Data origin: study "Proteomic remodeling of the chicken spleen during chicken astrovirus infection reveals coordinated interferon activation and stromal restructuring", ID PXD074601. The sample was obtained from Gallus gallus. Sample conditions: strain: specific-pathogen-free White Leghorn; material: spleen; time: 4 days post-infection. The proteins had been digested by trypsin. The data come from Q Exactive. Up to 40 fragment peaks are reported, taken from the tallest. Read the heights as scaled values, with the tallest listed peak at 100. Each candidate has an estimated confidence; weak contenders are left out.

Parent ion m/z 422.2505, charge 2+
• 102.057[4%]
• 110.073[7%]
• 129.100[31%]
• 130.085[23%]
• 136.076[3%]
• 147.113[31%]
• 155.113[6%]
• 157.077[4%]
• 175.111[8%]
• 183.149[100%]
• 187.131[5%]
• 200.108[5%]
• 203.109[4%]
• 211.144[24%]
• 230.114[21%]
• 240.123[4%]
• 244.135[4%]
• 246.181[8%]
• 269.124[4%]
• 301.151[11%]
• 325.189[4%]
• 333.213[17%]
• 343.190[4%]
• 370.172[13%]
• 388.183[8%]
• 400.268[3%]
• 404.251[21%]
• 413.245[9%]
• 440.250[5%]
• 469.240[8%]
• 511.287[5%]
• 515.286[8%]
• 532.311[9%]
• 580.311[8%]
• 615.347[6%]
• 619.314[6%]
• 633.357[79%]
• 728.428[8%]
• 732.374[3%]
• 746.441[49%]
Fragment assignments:
| m/z | ion |
|---|---|
| 147.113 | y1+ +K |
| 246.181 | y2+ +V |
| 333.213 | y3+ +S |
| 404.251 | y4+ +A |
| 532.311 | y5+ +Q |
| 633.357 | y6+ +T |
| 746.441 | y7+ +L |
| 211.144 | b2+ +PL |
| 440.250 | b4+ +TQ |
| 511.287 | b5+ +A |
| 130.085 | y1-NH3+ |
| 515.286 | y5-NH3+ |
| 615.347 | y6-H2O+ |
| 728.428 | y7-H2O+ |
| 580.311 | b6-H2O+ |
| 183.149 | a2+ |
| 413.245 | prec-H2O++ |
| 230.114 | internal TQ |
| 301.151 | internal TQA |
| 388.183 | internal TQAS |
Suggested sequence: PLTQASVK (0.99)
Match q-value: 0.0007